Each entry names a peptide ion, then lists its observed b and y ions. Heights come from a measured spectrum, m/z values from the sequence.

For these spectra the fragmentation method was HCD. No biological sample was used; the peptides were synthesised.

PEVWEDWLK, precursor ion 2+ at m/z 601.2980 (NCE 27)
147.113	15	y(1)
227.103	100	b(2)
260.197	7	y(2)
326.171	38	b(3)
438.716	1	y(6)^2
446.276	17	y(3)
488.250	2	y(7)^2
512.250	5	b(4)
561.303	12	y(4)
641.293	5	b(5)
690.346	22	y(5)
756.320	14	b(6)
876.425	76	y(6)
942.399	7	b(7)
975.493	100	y(7)
1055.483	4	b(8)
1104.536	40	y(8)

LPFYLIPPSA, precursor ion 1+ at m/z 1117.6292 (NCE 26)
211.144	2	b(2)
274.140	5	y(3)
358.213	3	b(3)
371.193	100	y(4)
484.277	4	y(5)
521.276	39	b(4)
634.360	72	b(5)
747.444	49	b(6)
844.497	3	b(7)

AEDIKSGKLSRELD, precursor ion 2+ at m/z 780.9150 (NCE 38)
134.045	2	y(1)
201.087	25	b(2)
247.129	3	y(2)
316.114	100	b(3)
429.198	4	b(4)
502.772	2	y(9)^2
532.273	4	y(4)
566.820	16	y(10)^2
593.333	2	b(11)^2
619.305	12	y(5)
623.362	13	y(11)^2
644.325	4	b(6)
680.875	6	y(12)^2
714.396	4	b(13)^2
732.389	12	y(6)
860.484	7	y(7)
917.505	30	y(8)
1004.537	80	y(9)
1132.632	33	y(10)
1245.716	5	y(11)
1360.743	5	y(12)

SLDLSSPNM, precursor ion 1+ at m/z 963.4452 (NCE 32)
150.058	2	y(1)
201.123	23	b(2)
264.101	28	y(2)
316.150	68	b(3)
361.154	100	y(3)
429.234	5	b(4)
448.186	23	y(4)
516.266	4	b(5)
603.298	2	b(6)

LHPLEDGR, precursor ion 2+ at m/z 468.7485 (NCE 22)
232.140	5	y(2)
251.150	65	b(2)
343.677	3	y(6)^2
412.206	6	y(7)^2
686.347	100	y(6)
705.357	2	b(6)

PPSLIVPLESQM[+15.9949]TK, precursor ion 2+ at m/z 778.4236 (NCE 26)
147.113	4	y(1)
195.113	4	b(2)
248.160	8	y(2)
282.145	7	b(3)
395.229	20	b(4)
475.237	2	y(8)^2
508.313	49	b(5)
523.254	3	y(4)
607.381	84	b(6)
610.286	13	y(5)
729.897	21	y(13)^2
739.329	4	y(6)
817.518	4	b(8)
852.413	2	y(7)
946.561	10	b(9)
949.466	100	y(8)
1033.593	1	b(10)
1048.534	34	y(9)
1161.618	16	y(10)
1274.702	3	y(11)
1308.687	4	b(12)
1361.734	6	y(12)
1409.734	2	b(13)
1458.787	3	y(13)

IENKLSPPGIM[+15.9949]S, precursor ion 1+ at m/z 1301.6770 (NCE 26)
485.272	2	b(4)
520.244	4	y(5)
598.356	3	b(5)
617.296	100	y(6)
685.388	8	b(6)
704.328	16	y(7)
782.441	5	b(7)
817.412	2	y(8)
936.515	2	b(9)
945.507	1	y(9)
1049.599	9	b(10)
1059.550	4	y(10)
1196.634	5	b(11)

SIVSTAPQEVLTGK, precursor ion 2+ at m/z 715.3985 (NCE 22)
201.123	40	b(2)
204.134	5	y(2)
300.192	29	b(3)
305.182	8	y(3)
387.224	8	b(4)
418.266	8	y(4)
436.248	5	y(8)^2
471.766	2	y(9)^2
488.271	3	b(5)
517.334	2	y(5)
522.290	3	y(10)^2
559.309	13	b(6)
565.806	5	y(11)^2
615.340	37	y(12)^2
646.377	2	y(6)
774.436	1	y(7)
871.488	100	y(8)
942.525	35	y(9)
1012.531	2	b(10)
1043.573	21	y(10)
1125.615	2	b(11)
1130.605	50	y(11)
1226.663	1	b(12)
1229.674	22	y(12)

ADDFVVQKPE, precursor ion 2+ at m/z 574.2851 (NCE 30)
187.071	28	b(2)
245.113	56	y(2)
302.098	100	b(3)
350.205	3	y(6)^2
373.208	57	y(3)
423.740	1	y(7)^2
449.167	38	b(4)
501.267	35	y(4)
548.235	23	b(5)
600.335	92	y(5)
647.304	5	b(6)
699.404	51	y(6)
775.362	3	b(7)
846.472	10	y(7)
961.499	7	y(8)
1076.526	2	y(9)